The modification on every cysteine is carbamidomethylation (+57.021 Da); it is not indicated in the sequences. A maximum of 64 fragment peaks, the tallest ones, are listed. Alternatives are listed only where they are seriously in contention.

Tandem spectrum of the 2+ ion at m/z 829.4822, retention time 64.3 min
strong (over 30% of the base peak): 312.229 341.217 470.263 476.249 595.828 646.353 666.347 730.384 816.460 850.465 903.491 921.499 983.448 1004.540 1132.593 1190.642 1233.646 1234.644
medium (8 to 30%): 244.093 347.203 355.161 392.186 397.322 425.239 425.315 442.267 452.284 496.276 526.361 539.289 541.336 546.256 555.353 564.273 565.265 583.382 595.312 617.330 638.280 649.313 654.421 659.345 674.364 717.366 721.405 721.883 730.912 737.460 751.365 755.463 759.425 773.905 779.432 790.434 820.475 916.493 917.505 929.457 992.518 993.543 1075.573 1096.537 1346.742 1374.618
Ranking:
  LVIITGGTSGIGIETAR, probability 0.90
Backbone bonds with an ion: 6 of 16
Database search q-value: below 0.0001
Precursor neutral mass: 1656.950 Da
Stretches of unproven order: L1-G7, G10-I11, G12-I13, T15-R17
Matched peaks:
- 341.22: GIGI internal
- 347.20: y3
- 476.25: y4
- 646.35: y6
- 654.42: b7
- 737.46: b8-H2O
- 755.46: b8
- 816.46: y8
- 820.48: prec-H2O++
- 903.49: y9
- 1004.54: y10

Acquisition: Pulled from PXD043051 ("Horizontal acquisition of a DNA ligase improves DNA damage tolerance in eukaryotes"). Sample source (organism): Adineta vaga. Recorded for this sample: material: whole animal soluble protein extract. Digestion: trypsin. Measured on timsTOF Pro.